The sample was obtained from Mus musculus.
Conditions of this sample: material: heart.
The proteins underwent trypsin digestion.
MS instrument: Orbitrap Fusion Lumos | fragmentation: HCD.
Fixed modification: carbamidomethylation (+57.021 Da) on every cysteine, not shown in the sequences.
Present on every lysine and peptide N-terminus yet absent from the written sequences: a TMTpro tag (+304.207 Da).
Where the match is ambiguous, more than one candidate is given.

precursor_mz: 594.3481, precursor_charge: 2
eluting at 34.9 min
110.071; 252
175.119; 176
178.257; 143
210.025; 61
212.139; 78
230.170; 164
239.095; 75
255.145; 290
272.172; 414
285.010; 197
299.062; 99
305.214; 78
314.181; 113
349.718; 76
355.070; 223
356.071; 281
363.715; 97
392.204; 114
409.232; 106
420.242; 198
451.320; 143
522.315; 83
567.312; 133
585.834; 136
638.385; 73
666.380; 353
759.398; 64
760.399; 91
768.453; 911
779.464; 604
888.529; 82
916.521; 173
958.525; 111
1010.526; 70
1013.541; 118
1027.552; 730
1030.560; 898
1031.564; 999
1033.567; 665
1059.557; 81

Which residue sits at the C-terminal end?
Arginine, R.

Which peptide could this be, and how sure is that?
DFVLHPR, 0.99

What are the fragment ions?
175.119 y1 | 272.172 y2 | 409.232 y3 | 522.315 y4 | 768.453 y6 | 420.242 b1 | 567.312 b2 | 666.380 b3 | 779.464 b4 | 916.521 b5 | 255.145 y2-NH3 | 392.204 y3-NH3 | 638.385 a3 | 888.529 a5 | 585.834 prec-NH3^2 | 110.071 Imm-H | 305.214 tag ion

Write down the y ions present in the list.
y1, y2, y3, y4 and y6.

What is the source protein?
E3 ubiquitin-protein ligase NEDD4 (Nedd4, P46935), residues 187 to 193.

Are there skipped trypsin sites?
None were missed.

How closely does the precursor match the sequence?
The theoretical m/z is 594.3464, which gives an error of +2.8 ppm.